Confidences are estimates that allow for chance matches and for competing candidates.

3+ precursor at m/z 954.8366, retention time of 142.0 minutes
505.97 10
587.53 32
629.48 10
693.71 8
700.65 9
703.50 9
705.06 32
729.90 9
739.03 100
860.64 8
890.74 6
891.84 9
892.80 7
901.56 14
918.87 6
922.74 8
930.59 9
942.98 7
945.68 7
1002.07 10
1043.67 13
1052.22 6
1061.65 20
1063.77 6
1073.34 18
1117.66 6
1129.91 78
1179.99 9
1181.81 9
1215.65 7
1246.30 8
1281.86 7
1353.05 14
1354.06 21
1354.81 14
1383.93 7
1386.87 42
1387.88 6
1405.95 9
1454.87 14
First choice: [TMT6plex]-AAEQMSTLPIDAPSPLENLEQK[TMT6plex] and a sodium ion in place of a proton (+21.982 Da), position not fixed by the fragments, probability 40%
What each peak is:
860.64	y(5)
1405.95	y(10)
703.50	y(10)++
739.03	y(11)++
901.56	y(14)++
1052.22	y(17)++
1117.66	y(18)++
1181.81	y(19)++
1246.30	y(20)++
1281.86	y(21)++
629.48	b(4)
1061.65	b(8)
1386.87	b(11)
1002.07	b(17)++
1179.99	b(20)++
930.59	b(7)-H2O

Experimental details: Organism(s): Mus musculus. Sample conditions: strain: Diversity Outbred; material: heart; mixed in run: 10 mice of ages 6, 12 and 18 months, both sexes. Digestion: trypsin. For these measurements the instrument was Orbitrap Fusion and fragmentation was done by CID. MS2 resolution: low (0.5 m/z tolerance).